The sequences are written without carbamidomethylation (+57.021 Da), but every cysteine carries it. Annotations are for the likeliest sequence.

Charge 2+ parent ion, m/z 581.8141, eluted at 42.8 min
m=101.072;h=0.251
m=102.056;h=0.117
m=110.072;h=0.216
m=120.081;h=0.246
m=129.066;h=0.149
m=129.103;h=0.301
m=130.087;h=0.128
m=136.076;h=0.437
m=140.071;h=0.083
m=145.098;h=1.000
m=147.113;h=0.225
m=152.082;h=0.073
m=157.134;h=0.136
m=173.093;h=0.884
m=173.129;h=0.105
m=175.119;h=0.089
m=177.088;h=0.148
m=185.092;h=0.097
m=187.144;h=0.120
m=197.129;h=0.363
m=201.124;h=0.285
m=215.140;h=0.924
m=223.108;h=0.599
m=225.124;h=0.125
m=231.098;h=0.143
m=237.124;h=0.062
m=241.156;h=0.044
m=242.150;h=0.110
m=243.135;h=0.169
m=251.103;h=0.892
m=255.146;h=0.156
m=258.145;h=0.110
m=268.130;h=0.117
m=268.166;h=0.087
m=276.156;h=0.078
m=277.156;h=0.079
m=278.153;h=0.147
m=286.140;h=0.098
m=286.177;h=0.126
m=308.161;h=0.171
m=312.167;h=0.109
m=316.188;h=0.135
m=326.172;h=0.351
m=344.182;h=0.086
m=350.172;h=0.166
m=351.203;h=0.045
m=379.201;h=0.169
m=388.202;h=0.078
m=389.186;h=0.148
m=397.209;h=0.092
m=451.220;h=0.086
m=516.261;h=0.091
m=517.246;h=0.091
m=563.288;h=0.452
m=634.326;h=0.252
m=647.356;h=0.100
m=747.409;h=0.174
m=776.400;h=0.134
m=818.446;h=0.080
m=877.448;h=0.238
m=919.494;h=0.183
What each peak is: y(1)+ +K = 147.113 | y(2)+ +M = 278.153 | y(5)+ +IQQ = 647.356 | y(6)+ +E = 776.400 | y(7)+ +T = 877.448 | b(2)+ +TA = 173.093 | b(3)+ +L = 286.177 | y(1)-H2O+ = 129.103 | y(1)-NH3+ = 130.087 | y(3)-H2O+ = 388.202 | y(3)-NH3+ = 389.186 | y(4)-H2O+ = 516.261 | y(4)-NH3+ = 517.246 | b(3)-H2O+ = 268.166 | a(2)+ = 145.098 | imm. Q = 101.072 | imm. E = 102.056
Top hit: TALTEIQQMK (0.98)
PTMs: none
Explained intensity: 32%
Backbone bonds with an ion: 6 of 9
Measured neutral mass: 1161.614 Da
Probably co-isolated: EITALAPSTMK, charge 2, m/z 581.31; its peaks: b(2)+ = 243.135 | b(3)+ = 344.182 | y(3)+ = 379.201 | y(5)+ = 563.288 | y(6)+ = 634.326 | y(7)+ = 747.409 | y(8)+ = 818.446 | y(9)+ = 919.494

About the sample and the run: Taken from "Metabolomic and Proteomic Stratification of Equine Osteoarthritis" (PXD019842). Source organism: Equus caballus. Recorded for this sample: material: synovial fluid; extract: ProteoMiner depleted. Protein cleavage by trypsin. Mass spectrometer used: Q Exactive.